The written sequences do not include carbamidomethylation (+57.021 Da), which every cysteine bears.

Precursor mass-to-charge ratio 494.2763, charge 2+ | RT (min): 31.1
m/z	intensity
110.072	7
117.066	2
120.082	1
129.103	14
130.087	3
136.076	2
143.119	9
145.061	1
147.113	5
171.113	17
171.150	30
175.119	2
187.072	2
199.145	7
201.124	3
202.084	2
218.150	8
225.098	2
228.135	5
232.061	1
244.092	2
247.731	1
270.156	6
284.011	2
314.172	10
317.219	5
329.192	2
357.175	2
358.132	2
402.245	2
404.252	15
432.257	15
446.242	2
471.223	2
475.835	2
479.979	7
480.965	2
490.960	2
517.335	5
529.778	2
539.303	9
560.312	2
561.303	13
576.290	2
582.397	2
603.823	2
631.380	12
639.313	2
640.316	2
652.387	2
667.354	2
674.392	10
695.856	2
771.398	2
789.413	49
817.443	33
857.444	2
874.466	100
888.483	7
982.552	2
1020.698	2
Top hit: IGGENLSVAK
Match confidence: 0.99
PTMs: none
Molecular formula: C42H74N12O15
Precursor mass error: -1.6 ppm
Share of listed intensity explained: 52%
Cleavages seen: 9 of 9
Organism: Homo sapiens
Observed mass: 986.538 Da
Residues whose order the peaks leave open: none
Peak annotations:
110.072	7	?
117.066	2	?
120.082	1	?
129.103	14	y1-H2O
130.087	3	y1-NH3
136.076	2	?
143.119	9	a2
145.061	1	?
147.113	5	y1
171.113	17	b2
171.150	30	?
175.119	2	?
187.072	2	internal-GE
199.145	7	?
201.124	3	y2-NH3
202.084	2	?
218.150	8	y2
225.098	2	?
228.135	5	b3
232.061	1	?
244.092	2	internal-EN
247.731	1	?
270.156	6	?
284.011	2	?
314.172	10	?
317.219	5	y3
329.192	2	?
357.175	2	b4
358.132	2	?
402.245	2	?
404.252	15	y4
432.257	15	?
446.242	2	?
471.223	2	b5
475.835	2	?
479.979	7	?
480.965	2	?
490.960	2	?
517.335	5	y5
529.778	2	?
539.303	9	?
560.312	2	?
561.303	13	?
576.290	2	?
582.397	2	?
603.823	2	?
631.380	12	y6
639.313	2	?
640.316	2	?
652.387	2	?
667.354	2	?
674.392	10	?
695.856	2	?
771.398	2	?
789.413	49	?
817.443	33	y8
857.444	2	y9-NH3
874.466	100	y9
888.483	7	?
982.552	2	?
1020.698	2	?

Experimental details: Origin (species): Homo sapiens. Fragmentation by HCD.